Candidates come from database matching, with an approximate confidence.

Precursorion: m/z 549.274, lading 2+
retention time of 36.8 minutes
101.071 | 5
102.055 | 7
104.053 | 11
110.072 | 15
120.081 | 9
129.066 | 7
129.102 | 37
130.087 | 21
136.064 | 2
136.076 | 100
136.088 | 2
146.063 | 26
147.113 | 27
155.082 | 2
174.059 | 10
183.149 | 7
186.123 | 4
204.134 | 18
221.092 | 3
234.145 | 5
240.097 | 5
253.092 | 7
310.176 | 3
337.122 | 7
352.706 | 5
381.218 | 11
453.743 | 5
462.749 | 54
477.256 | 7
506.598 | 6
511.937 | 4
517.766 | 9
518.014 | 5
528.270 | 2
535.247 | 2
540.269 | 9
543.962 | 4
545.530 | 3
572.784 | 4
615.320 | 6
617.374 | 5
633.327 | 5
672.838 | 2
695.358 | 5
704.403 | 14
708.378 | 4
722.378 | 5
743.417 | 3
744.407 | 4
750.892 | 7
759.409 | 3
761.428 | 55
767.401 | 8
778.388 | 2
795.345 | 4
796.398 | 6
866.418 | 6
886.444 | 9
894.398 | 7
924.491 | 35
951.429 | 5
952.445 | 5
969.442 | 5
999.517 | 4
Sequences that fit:
1. [Acetyl]-MYGSARSVGK	99%
Modified residues: acetylation on the N-terminus
Share of listed intensity explained: 69%
From protein: ELKS/Rab6-interacting/CAST family member 1 (Erc1, Q99MI1)
Protein positions: 1-10
Measured neutral mass: 1096.533 Da
What each peak is:
101.071 | 5 "unassigned"
102.055 | 7 "unassigned"
104.053 | 11 "imm M"
110.072 | 15 "unassigned"
120.081 | 9 "unassigned"
129.066 | 7 "unassigned"
129.102 | 37 "y1-H2O"
130.087 | 21 "y1-NH3"
136.064 | 2 "unassigned"
136.076 | 100 "imm Y"
136.088 | 2 "unassigned"
146.063 | 26 "a1"
147.113 | 27 "y1"
155.082 | 2 "unassigned"
174.059 | 10 "b1"
183.149 | 7 "unassigned"
186.123 | 4 "y2-H2O"
204.134 | 18 "y2"
221.092 | 3 "int(YG)"
234.145 | 5 "unassigned"
240.097 | 5 "unassigned"
253.092 | 7 "unassigned"
310.176 | 3 "unassigned"
337.122 | 7 "b2"
352.706 | 5 "y7++"
381.218 | 11 "y8++"
453.743 | 5 "y9-H2O++"
462.749 | 54 "y9++"
477.256 | 7 "unassigned"
506.598 | 6 "unassigned"
511.937 | 4 "unassigned"
517.766 | 9 "unassigned"
518.014 | 5 "unassigned"
528.270 | 2 "unassigned"
535.247 | 2 "unassigned"
540.269 | 9 "parent-H2O++"
543.962 | 4 "unassigned"
545.530 | 3 "unassigned"
572.784 | 4 "unassigned"
615.320 | 6 "unassigned"
617.374 | 5 "y6"
633.327 | 5 "unassigned"
672.838 | 2 "unassigned"
695.358 | 5 "unassigned"
704.403 | 14 "y7"
708.378 | 4 "unassigned"
722.378 | 5 "unassigned"
743.417 | 3 "y8-H2O"
744.407 | 4 "y8-NH3"
750.892 | 7 "unassigned"
759.409 | 3 "unassigned"
761.428 | 55 "y8"
767.401 | 8 "unassigned"
778.388 | 2 "unassigned"
795.345 | 4 "b7"
796.398 | 6 "unassigned"
866.418 | 6 "unassigned"
886.444 | 9 "unassigned"
894.398 | 7 "unassigned"
924.491 | 35 "y9"
951.429 | 5 "b9"
952.445 | 5 "unassigned"
969.442 | 5 "unassigned"
999.517 | 4 "unassigned"

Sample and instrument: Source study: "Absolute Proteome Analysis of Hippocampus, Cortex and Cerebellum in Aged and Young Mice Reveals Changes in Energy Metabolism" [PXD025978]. The sample is from Mus musculus. Recorded for this sample: strain: C57BL/10J; extract: SDS lysate, MED FASP LysC and trypsin digest. Proteins were cut into peptides with trypsin. Instrument and fragmentation method: Q Exactive HF, HCD.